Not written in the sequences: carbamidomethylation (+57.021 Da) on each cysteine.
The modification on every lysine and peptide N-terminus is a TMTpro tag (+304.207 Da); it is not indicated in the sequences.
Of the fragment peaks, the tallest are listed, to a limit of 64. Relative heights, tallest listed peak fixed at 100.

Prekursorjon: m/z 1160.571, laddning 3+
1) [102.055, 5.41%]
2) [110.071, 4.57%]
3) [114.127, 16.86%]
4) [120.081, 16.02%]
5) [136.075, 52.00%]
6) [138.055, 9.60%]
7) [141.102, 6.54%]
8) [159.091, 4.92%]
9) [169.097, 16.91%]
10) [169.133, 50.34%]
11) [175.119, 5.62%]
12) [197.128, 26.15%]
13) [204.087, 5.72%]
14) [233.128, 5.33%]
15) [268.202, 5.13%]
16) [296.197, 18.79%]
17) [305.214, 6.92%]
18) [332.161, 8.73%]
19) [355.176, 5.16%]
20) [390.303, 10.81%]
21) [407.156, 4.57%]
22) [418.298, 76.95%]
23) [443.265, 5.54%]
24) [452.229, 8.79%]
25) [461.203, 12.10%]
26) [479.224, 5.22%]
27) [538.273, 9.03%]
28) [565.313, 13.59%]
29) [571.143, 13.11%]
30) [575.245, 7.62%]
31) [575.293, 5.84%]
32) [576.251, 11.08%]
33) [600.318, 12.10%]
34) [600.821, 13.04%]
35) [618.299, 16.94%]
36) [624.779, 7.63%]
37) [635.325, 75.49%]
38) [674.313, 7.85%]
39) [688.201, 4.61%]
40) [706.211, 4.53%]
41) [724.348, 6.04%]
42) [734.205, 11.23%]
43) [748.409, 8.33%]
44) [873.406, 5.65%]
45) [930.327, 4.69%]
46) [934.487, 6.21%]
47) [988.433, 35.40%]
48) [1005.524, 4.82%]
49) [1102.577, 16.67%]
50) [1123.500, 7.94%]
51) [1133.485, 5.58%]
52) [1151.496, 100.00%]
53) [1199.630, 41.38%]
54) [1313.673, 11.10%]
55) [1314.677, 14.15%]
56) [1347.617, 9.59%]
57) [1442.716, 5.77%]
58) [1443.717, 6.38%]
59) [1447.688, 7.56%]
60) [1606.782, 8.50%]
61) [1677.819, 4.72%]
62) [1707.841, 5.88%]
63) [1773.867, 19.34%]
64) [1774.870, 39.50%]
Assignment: IPY[Phospho]DDYPVVFLPAYENPPAWIPPHER
Confidence in the match: 0.99
Modifications: phosphorylation on Y3
Formula: C158[13C]7H233N34[15N]2O45P
Theoretical neutral mass: 3478.6964 Da
Explained intensity: 87%
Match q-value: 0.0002
Protein: PDZ domain-containing protein 11 (PDZD11, Q5EBL8)
Ion assignments:
Imm-E 102.06
Imm-H 110.07
Imm-F 120.08
Imm-Y 136.08
internal-PA-CO 141.10
Imm-W 159.09
internal-PA 169.10
internal-PV-CO 169.13
y(1) 175.12
internal-PV 197.13
internal-PVV 296.20
tag ion 305.21
internal-PAY 332.16
internal-PAW 355.18
a(1) 390.30
internal-YEN 407.16
b(1) 418.30
internal-PVVF 443.27
internal-PPAW 452.23
internal-PAYE 461.20
y(4) 538.27
internal-PPAWI 565.31
internal-PY[Phospho]DD 571.14
internal-PAYEN 575.25
y(10)(2+) 600.32
y(10)(2+) M+1 600.82
y(5)-NH3 618.30
y(5) 635.33
internal-PY[Phospho]DDY 734.21
y(6) 748.41
b(4) 873.41
y(7) 934.49
b(5) 988.43
y(8) 1005.52
y(9) 1102.58
a(6) 1123.50
b(6)-H2O 1133.49
b(6) 1151.50
y(10) 1199.63
y(11) 1313.67
y(11) M+1 1314.68
b(8) 1347.62
y(12) 1442.72
y(12) M+1 1443.72
y(15) 1773.87
y(15) M+1 1774.87

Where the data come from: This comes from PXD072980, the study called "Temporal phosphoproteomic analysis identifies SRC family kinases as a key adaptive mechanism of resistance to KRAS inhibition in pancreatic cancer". Species sampled: Homo sapiens. Sample details: strain: Panc 04.03; material: pancreatic cancer cells. The peptides result from digestion with trypsin. MS2 spectra: HCD, acquired on Orbitrap Exploris 480.